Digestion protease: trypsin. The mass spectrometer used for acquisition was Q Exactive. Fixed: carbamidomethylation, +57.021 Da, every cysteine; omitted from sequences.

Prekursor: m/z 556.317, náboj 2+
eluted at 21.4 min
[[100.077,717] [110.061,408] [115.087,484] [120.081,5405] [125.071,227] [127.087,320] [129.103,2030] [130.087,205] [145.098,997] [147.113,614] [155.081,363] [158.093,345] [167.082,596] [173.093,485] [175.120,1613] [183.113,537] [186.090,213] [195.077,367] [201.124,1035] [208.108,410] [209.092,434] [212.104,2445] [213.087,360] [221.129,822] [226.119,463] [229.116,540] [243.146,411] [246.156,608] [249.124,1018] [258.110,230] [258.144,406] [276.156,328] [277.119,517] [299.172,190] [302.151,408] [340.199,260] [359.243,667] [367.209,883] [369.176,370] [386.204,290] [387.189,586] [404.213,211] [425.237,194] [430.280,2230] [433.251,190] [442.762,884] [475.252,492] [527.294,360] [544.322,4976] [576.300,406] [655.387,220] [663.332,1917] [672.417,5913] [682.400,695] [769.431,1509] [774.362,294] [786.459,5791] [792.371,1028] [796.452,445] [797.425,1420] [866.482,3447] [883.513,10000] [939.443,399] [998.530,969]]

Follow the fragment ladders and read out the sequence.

Precursor at m/z 556.317 and 2+, hence neutral mass 1110.619 Da.

y series, reading in from the C-terminus, initial value water plus a proton (19.018):
y1 175.120: +156.102 = R
y2 246.156: +71.036 = A
y3 359.243: +113.087 = L/I
y4 430.280: +71.037 = A
y5 544.322: +114.042 = N
y6 672.417: +128.095 = K
y7 786.459: +114.042 = N
y8 883.513: +97.054 = P
y9 998.530: +115.017 = D
Beyond the last y ion, up to the whole peptide (MH+): 113.10 = L/I

Reading from the N-terminal end, the b series starts at a proton (1.007):
b2 229.116: +228.109 = a gap (could be D + L/I, or E + V, or M + P, in either order)
b ion 866.482: +637.366 = unidentified residues
Spacing between the final b ion and MH+ minus water: 227.13 = a gap (could be A + R, or L/I + N, or Q + V, in either order)

Result: IDPNKNALAR, 1110.615 Da (calculated). Caveat: nothing in these steps tells L from I.

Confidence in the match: high
Fragment ions: 158.093 [y1-NH3], 175.120 [y1], 186.090 [int(NA)], 201.124 [a2], 212.104 [int(PN)], 213.087 [int(DP)], 229.116 [b2], 243.146 [int(NK)], 246.156 [y2], 299.172 [int(NAL)], 340.199 [int(PNK)], 359.243 [y3], 430.280 [y4], 527.294 [y5-NH3], 544.322 [y5], 655.387 [y6-NH3], 672.417 [y6], 769.431 [y7-NH3], 786.459 [y7], 866.482 [b8], 883.513 [y8], 998.530 [y9]
Probable second peptide in the scan: ATFESTAQEK/2 at m/z 556.27, with 147.113 [y1], 173.093 [b2], 276.156 [y2], 404.213 [y3], 475.252 [y4], 576.300 [y5], 663.332 [y6], 792.371 [y7], 939.443 [y8]